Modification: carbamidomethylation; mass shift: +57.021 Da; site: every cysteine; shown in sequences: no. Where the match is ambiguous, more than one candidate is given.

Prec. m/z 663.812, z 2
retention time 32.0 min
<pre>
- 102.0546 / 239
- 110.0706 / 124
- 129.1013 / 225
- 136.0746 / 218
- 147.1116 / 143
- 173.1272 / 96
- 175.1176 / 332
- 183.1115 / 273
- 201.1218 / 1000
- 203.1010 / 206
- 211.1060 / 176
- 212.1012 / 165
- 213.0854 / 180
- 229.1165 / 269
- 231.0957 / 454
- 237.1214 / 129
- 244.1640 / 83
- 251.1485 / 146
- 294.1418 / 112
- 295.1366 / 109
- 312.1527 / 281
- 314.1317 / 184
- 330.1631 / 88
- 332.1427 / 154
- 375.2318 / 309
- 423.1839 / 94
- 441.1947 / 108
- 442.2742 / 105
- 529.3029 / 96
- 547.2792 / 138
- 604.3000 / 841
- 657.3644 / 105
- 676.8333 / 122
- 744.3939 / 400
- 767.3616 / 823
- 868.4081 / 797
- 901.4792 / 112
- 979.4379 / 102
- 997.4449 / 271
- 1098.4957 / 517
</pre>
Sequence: EVTETYGGDTVR
ID confidence: confident
Modifications: none | Matched intensity: 76% | From protein: Uncharacterized LOC115589785 (LOC115589785, A0A671TPH1) | Neutral mass: 1325.609 Da | Cleavage: one end was not made by the enzyme | Residues the ladder does not order: E1-V2, G8-D9, T10-V11
Peak labels: a2 201.1218 | y6 604.3000 | y7 767.3616 | y8 868.4081 | y10 1098.4957 | int TE 231.0957 | y1 175.1176 | y3 375.2318 | b3-H2O 312.1527 | y9 997.4449 | b2 229.1165 | a1 102.0546 | imm(Y) 136.0746 | int TE-CO 203.1010 | int TET-H2O 314.1317 | int TE-H2O 213.0854 | b2-H2O 211.1060 | int TET 332.1427 | y5 547.2792 | y6-NH3²⁺ 294.1418 | b4-H2O 441.1947 | y9-H2O 979.4379 | b3 330.1631

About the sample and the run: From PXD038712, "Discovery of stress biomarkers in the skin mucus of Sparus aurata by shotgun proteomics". The sample was taken from Sparus aurata. The sample: material: skin mucus; treatment: repeated net-handling. Protease used: trypsin. The data come from Q Exactive.